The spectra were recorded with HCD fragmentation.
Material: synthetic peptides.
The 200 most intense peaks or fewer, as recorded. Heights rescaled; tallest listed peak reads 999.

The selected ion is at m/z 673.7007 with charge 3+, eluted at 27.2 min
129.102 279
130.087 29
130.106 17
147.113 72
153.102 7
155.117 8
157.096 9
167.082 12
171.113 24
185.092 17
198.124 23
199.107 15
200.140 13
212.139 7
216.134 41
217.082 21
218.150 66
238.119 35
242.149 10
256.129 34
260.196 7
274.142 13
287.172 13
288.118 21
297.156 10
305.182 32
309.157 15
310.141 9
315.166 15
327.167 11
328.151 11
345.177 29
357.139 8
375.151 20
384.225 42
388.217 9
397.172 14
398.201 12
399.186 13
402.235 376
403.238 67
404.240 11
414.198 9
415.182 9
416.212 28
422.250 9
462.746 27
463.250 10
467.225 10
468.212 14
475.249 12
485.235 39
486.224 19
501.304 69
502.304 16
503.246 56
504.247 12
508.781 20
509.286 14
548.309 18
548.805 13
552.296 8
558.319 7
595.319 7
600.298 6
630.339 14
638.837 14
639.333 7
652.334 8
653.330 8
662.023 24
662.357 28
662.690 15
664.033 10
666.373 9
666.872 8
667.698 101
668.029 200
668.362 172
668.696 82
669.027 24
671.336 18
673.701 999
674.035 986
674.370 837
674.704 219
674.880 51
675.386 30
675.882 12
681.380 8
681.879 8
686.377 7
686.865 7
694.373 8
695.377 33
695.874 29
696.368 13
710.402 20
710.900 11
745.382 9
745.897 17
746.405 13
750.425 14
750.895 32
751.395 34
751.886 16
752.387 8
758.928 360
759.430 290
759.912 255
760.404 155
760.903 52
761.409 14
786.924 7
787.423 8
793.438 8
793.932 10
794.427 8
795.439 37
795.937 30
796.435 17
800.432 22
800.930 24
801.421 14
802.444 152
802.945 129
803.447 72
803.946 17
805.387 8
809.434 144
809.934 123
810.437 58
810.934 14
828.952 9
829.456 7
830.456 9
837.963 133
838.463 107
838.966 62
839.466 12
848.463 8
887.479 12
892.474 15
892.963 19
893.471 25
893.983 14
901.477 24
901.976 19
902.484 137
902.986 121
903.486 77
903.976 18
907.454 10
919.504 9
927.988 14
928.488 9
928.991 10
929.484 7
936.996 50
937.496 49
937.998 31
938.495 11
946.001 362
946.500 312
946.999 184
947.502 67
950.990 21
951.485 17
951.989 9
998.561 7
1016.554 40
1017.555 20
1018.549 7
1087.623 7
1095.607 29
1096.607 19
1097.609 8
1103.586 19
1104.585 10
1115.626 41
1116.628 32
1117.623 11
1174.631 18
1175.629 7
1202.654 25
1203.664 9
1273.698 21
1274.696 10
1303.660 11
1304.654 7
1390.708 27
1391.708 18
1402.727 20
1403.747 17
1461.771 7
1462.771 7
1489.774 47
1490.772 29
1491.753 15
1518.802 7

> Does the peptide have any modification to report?
No, there is none to report.

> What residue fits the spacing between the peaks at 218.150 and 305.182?
The observed gap, 87.032, agrees with the residue mass of serine (S), 87.032.

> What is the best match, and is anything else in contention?
KSEASPAPRPPASLEVPSAK
How sure: confident, 99%

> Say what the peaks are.
673.701 p^3 | 674.035 p^3+i | 674.370 p^3+2i | 402.235 y4 | 946.001 y19^2 | 758.928 y15^2 | 946.500 y19^2+i | 759.430 y15^2+i | 129.102 y1-18 | 674.704 p^3+3i | 668.029 p-17^3 | 946.999 y19^2+2i | 668.362 p-17^3+i | 802.444 y16^2 | 809.434 b16^2 | 902.484 y18^2 | 837.963 y17^2 | 802.945 y16^2+i | 809.934 b16^2+i | 902.986 y18^2+i | 838.463 y17^2+i | 667.698 p-18^3 | 668.696 p-17^3+2i | 903.486 y18^2+2i | 803.447 y16^2+2i | 147.113 y1 | 501.304 y5 | 403.238 y4+i | 947.502 y19^2+3i | 218.150 y2 | 838.966 y17^2+2i | 810.437 b16^2+2i | 503.246 b5 | 936.996 b19^2 | 937.496 b19^2+i | 384.225 y4-18 | 216.134 b2 | 485.235 b5-18 | 238.119 int(ASP-18) | 256.129 int(ASP) | 751.395 b15-18^2+i | 695.377 b14^2 | 305.182 y3 | 750.895 b15-18^2 | 937.998 b19^2+2i | 345.177 b3 | 1095.607 y11 | 695.874 b14^2+i | 130.087 y1-17 | 416.212 b4 | 462.746 b9^2 | 893.471 y18-18^2 | 669.027 p-17^3+3i | 901.477 b18^2 | 800.930 b16-18^2+i | 198.124 b2-18 | 800.432 b16-18^2 | 288.118 int(SEA) | 217.082 int(SE) | 375.151 int(SEAS) | 710.402 y14^2 | 1096.607 y11+i | 486.224 b5-17 | 892.963 b18-17^2 | 901.976 b18^2+i | 548.309 y11^2 | 671.336 b7 | 185.092 int(SP) | 803.946 y16^2+3i | 130.106 y1-18+i | 502.304 y5+i | 892.474 b18-18^2 | 199.107 b2-17 | 810.934 b16^2+3i | 638.837 b13^2 | 927.988 b19-18^2 | 200.140 y2-18 | 287.172 y3-18 | 399.186 b4-17 | 167.082 int(SP-18) | 839.466 y17^2+3i | 504.247 b5+i | 475.249 a5 | 398.201 b4-18 | 327.167 b3-18 | 328.151 b3-17 | 710.900 y14^2+i | 404.240 y4+2i | 938.495 b19^2+3i | 928.991 b19-18^2+2i | 793.932 y16-17^2 | 242.149 y5-18^2 | 463.250 b9^2+i | 928.488 b19-18^2+i | 422.250 int(PAPR) | 388.217 a4 | 157.096 int(SP-28) | 828.952 y17-18^2 | 666.373 y13-17^2 | 830.456 y8 | 794.427 y16-17^2+i | 666.872 y13-17^2+i | 793.438 y16-18^2 | 653.330 b7-18 | 1097.609 y11+2i | 686.865 b14-17^2 | 829.456 y17-18^2+i | 998.561 y10 | 1518.802 b15 | 686.377 b14-18^2 | 595.319 b12^2 | 600.298 b6

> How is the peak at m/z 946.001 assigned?
The annotation at m/z 946.001 is y19^2, which stands for the last 19 residues (SEASPAPRPPASLEVPSAK), charge 2+.

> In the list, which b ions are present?
b2, b3, b4, b5, b6, b7, b9, b12, b13, b14, b15, b16, b18 and b19.